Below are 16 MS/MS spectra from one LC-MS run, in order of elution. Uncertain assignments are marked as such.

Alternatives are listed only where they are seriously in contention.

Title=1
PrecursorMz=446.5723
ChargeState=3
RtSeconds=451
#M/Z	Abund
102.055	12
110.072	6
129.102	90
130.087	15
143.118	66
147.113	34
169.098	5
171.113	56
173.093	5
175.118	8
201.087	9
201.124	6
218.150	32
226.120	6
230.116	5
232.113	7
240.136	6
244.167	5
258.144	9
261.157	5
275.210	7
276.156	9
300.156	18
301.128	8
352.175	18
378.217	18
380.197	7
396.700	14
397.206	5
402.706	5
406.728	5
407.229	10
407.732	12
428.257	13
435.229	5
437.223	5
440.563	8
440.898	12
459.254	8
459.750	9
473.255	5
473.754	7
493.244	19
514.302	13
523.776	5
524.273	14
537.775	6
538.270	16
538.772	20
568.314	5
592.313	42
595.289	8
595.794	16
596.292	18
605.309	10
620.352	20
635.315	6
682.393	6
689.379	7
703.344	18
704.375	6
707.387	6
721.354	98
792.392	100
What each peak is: none made
Assignment: unidentified

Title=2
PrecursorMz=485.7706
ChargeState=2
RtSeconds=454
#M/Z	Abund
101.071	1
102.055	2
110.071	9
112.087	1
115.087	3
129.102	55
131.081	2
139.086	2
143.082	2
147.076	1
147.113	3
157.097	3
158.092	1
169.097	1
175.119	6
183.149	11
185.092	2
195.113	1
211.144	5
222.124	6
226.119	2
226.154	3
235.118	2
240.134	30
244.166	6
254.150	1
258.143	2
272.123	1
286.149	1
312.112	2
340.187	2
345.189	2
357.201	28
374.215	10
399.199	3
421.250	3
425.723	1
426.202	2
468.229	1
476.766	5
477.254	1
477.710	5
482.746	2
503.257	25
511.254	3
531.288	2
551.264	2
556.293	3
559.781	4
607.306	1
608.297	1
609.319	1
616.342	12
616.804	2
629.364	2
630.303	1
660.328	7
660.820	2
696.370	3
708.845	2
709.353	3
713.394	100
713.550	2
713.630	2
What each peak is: 713.39 (y7) | 240.13 (b2-H2O) | 357.20 (y7^2+) | 503.26 (y5) | 616.34 (y6) | 183.15 (int PI-CO) | 374.22 (y4) | 175.12 (y1) | 476.77 (parent-H2O^2+) | 211.14 (int PI) | 421.25 (y8^2+) | 115.09 (int AA-CO) | 226.15 (int KP) | 696.37 (y7-NH3) | 340.19 (int PIE) | 258.14 (b2) | 143.08 (int AA) | 102.06 (a1) | 477.25 (parent-NH3^2+) | 112.09 (imm(R-NH3)) | 158.09 (y1-NH3)
Assignment: EKPIEGAAR (confidence 0.95)
Modifications: none | Cleavages seen: 6 of 8 | Protein match: Uncharacterized protein (Amuc_1169, B2URA9) | Protein positions: 386-394 | Protein's organism: Akkermansia muciniphila

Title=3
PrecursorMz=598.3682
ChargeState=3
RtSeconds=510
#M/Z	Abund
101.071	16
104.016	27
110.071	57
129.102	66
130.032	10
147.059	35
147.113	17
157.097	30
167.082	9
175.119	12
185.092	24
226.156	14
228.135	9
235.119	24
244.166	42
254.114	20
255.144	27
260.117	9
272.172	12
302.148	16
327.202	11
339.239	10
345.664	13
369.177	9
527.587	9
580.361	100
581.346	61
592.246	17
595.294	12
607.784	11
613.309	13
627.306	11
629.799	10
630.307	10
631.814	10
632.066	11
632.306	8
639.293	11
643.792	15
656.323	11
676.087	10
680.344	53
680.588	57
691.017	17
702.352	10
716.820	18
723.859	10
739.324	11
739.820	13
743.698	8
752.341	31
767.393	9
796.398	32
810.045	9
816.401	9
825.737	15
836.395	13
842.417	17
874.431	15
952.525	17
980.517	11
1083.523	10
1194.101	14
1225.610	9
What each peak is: none made
Assignment: none found

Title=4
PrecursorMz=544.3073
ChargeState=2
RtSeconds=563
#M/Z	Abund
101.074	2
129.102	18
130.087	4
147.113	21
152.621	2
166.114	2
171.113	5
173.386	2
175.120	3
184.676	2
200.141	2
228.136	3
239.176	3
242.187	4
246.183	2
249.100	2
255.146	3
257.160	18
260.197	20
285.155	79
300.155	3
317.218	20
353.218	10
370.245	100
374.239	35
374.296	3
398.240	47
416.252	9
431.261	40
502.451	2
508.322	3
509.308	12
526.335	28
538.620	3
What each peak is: none made
Assignment: unidentified

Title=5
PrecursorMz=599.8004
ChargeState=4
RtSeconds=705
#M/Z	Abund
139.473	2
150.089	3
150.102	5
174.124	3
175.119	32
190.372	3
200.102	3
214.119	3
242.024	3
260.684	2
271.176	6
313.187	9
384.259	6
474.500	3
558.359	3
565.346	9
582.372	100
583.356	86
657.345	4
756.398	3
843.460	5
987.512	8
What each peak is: none made
Assignment: no confident match

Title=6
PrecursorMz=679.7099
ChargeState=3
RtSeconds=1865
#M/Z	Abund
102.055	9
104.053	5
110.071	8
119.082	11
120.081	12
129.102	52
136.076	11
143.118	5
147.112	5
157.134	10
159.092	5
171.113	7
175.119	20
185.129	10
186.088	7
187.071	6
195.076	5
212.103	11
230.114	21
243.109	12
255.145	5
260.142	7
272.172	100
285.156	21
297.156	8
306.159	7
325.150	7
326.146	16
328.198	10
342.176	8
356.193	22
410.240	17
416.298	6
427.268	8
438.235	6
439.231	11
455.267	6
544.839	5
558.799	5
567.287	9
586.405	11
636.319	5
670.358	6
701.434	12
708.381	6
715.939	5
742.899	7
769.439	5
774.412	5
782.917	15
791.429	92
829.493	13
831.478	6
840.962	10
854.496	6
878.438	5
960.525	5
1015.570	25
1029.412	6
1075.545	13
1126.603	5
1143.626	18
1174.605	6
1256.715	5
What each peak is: 791.43 (y13^2+) | 1015.57 (y8) | 356.19 (b4) | 285.16 (b3) | 175.12 (y1) | 1143.63 (y9) | 326.15 (int PNN) | 782.92 (y13-NH3^2+) | 829.49 (y7) | 701.43 (y6) | 243.11 (int GNA) | 439.23 (int PNNL) | 586.41 (y5) | 840.96 (y14^2+) | 328.20 (a4) | 567.29 (int PNNLQ) | 342.18 (int NNL) | 742.90 (y12^2+) | 171.11 (b2) | 416.30 (y3) | 438.24 (b5-NH3) | 1256.72 (y10) | 1126.60 (y9-NH3) | 159.09 (imm(W)) | 143.12 (a2)
Assignment: LGNAVPNNLQWQDAVKLR via the M+1 peak (confidence 0.90)
Modifications: none | Cleavages seen: 13 of 17

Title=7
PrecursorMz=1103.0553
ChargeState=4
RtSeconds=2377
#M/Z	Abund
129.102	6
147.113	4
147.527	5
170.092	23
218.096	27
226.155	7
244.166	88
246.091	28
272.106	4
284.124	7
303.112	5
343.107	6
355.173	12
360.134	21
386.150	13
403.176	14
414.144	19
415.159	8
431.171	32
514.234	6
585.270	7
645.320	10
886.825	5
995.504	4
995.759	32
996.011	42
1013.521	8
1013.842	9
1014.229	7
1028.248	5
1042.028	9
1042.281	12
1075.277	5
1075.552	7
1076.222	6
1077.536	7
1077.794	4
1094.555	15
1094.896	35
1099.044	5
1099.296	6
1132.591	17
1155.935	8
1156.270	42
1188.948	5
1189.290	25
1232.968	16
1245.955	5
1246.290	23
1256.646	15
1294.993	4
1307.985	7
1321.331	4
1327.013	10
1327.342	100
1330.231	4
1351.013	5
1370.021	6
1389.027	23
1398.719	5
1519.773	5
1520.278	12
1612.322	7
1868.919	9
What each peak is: none made
Assignment: no reliable match

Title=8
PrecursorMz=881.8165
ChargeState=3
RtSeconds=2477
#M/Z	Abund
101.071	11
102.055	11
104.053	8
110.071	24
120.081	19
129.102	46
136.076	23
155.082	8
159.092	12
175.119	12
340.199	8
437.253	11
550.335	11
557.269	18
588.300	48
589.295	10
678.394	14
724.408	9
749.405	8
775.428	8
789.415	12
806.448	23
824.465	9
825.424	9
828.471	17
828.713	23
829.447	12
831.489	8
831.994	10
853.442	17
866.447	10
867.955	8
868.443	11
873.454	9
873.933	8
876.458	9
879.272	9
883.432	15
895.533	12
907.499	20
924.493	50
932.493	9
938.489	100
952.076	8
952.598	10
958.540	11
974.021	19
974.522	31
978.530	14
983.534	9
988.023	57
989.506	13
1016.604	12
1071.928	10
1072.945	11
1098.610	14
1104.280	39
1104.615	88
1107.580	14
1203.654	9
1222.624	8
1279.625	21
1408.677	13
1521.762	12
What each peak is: none made
Assignment: none found

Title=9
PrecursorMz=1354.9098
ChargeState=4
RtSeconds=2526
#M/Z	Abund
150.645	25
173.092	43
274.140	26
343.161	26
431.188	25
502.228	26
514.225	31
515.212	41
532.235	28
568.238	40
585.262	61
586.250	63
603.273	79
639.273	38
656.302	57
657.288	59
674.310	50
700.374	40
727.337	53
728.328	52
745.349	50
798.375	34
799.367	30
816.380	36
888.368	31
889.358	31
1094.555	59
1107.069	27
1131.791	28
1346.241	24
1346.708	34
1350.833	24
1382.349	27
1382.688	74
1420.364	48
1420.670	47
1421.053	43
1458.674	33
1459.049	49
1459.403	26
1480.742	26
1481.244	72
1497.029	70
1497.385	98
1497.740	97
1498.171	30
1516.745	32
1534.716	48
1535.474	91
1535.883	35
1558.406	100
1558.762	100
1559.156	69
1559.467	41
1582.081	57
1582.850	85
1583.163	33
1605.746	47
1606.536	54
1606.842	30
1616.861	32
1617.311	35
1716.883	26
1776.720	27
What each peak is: none made
Assignment: unidentified

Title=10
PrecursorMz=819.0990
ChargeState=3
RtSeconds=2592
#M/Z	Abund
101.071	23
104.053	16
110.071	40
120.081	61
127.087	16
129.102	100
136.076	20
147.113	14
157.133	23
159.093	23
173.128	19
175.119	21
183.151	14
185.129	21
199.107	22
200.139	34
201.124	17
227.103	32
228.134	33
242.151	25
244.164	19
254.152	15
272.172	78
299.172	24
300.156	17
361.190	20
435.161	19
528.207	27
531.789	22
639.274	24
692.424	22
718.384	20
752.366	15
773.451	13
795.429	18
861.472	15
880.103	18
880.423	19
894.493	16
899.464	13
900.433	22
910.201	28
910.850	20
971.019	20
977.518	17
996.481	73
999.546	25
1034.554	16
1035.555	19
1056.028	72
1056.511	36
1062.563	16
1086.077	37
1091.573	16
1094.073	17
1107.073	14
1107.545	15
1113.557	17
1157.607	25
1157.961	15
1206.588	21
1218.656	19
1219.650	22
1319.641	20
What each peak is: none made
Assignment: unidentified

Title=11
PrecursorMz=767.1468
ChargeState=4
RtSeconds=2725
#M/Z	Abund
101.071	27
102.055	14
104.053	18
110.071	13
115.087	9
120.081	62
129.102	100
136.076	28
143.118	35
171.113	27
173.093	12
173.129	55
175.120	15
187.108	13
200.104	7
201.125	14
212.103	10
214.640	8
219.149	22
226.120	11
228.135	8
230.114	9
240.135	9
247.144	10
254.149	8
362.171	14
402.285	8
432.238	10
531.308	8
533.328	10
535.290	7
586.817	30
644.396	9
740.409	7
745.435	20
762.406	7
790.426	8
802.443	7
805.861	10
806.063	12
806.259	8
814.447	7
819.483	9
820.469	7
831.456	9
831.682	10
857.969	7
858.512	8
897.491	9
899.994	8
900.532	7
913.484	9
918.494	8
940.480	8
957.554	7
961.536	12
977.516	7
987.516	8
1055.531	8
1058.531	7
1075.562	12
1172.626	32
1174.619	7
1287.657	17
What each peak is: 120.08 (imm(F)) | 143.12 (a1) | 1172.63 (y10) | 586.82 (y10^2+) | 101.07 (imm(Q)) | 171.11 (b1) | 745.44 (y6) | 104.05 (imm(M)) | 1287.66 (y11) | 175.12 (y1) | 362.17 (int VFD) | 102.06 (imm(E)) | 961.54 (b8) | 1075.56 (y9) | 432.24 (y3) | 644.40 (y5) | 858.51 (y7) | 531.31 (y4) | 987.52 (b17-NH3^2+) | 1058.53 (y9-NH3)
Assignment: (+42.01)-KALFRM(+15.99)VGEQTGRVFDPNCLTIVWAR (confidence 0.45); or K(+42.01)ALFRM(+15.99)VGEQTGRVFDPNCLTIVWAR (confidence 0.40)
These differ only in where the modification sits.
Protein match: Alpha-glucan phosphorylase (Amuc_0235, B2UMC9) | Protein positions: 331-356 | Protein's organism: Akkermansia muciniphila

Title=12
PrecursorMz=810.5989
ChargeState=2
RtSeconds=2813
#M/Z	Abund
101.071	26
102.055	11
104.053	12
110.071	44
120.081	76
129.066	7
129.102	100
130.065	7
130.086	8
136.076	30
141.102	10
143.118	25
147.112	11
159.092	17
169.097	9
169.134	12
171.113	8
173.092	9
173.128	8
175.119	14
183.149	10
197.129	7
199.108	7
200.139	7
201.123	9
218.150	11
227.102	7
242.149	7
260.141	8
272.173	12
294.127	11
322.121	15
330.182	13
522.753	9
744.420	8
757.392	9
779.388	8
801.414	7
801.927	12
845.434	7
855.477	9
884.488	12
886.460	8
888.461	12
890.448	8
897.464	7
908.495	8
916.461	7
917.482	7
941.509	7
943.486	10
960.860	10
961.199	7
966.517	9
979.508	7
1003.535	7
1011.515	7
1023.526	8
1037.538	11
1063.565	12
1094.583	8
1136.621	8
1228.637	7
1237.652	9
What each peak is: none made
Assignment: none found

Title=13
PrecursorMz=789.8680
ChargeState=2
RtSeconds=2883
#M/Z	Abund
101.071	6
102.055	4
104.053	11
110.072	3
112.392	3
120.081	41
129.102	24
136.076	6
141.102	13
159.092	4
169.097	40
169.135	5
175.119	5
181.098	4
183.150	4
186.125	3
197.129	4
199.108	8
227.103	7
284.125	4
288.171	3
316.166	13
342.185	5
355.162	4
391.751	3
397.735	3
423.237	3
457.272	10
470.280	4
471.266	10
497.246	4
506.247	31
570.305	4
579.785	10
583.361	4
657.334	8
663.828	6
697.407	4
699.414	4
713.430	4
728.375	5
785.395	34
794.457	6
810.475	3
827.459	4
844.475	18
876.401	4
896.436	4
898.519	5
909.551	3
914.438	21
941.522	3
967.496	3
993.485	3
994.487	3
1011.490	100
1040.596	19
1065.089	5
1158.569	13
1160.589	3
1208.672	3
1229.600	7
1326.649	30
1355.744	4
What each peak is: none made
Assignment: no peptide assigned
Part of the spectrum fits: MPIKINFPVPAFPEGASFFTR, 3+, precursor 789.42. Ions: 175.12 (y1) | 342.19 (b3) | 423.24 (y3) | 470.28 (b4) | 570.31 (y4) | 583.36 (b5) | 657.33 (y5) | 697.41 (b6) | 728.38 (y6) | 785.40 (y7) | 844.48 (b7) | 914.44 (y8) | 941.52 (b8) | 1011.49 (y9) | 1040.60 (b9) | 1229.60 (y11) | 1326.65 (y12)

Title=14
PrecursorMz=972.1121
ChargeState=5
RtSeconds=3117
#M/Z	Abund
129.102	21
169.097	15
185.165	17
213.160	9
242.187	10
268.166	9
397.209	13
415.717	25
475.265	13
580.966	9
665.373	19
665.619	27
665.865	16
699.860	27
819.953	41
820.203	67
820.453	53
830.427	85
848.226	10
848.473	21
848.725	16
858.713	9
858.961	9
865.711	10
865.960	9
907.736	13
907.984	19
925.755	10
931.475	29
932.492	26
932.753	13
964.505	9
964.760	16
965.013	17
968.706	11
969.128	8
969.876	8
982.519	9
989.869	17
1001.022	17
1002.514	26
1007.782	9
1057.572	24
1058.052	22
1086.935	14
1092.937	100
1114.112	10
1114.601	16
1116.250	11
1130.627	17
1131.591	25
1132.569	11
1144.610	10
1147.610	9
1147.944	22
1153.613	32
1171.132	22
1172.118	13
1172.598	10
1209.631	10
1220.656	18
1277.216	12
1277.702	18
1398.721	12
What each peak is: none made
Assignment: unassigned

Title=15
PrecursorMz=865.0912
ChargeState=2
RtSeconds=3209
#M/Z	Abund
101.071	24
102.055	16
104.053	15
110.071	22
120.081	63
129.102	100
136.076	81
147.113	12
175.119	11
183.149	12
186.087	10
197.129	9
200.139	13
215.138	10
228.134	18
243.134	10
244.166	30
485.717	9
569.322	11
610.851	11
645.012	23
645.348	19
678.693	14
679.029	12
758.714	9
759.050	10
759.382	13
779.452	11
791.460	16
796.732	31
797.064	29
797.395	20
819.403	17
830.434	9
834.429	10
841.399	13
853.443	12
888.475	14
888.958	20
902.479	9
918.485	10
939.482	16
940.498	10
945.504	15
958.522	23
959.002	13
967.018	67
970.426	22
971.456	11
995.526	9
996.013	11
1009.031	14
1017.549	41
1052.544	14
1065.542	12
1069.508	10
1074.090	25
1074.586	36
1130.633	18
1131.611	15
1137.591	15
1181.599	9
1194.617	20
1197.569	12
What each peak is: none made
Assignment: unassigned

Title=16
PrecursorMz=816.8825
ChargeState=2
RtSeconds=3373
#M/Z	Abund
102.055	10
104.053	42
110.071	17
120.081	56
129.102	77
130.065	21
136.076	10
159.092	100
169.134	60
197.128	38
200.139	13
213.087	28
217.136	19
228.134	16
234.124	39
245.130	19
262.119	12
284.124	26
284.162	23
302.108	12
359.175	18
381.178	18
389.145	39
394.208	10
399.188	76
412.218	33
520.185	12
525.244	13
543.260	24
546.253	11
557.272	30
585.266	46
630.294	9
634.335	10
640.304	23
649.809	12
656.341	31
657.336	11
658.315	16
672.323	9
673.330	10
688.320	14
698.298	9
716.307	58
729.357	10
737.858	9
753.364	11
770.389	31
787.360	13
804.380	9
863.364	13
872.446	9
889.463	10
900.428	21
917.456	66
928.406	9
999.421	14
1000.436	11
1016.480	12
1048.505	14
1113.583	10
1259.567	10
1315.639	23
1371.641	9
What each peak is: none made
Assignment: no peptide assigned

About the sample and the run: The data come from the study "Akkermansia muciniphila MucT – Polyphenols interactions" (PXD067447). The origin of the sample is Akkermansia muciniphila ATCC BAA-835. Protein cleavage by trypsin. Tandem mass spectra were obtained on Orbitrap Exploris 480 by means of HCD fragmentation.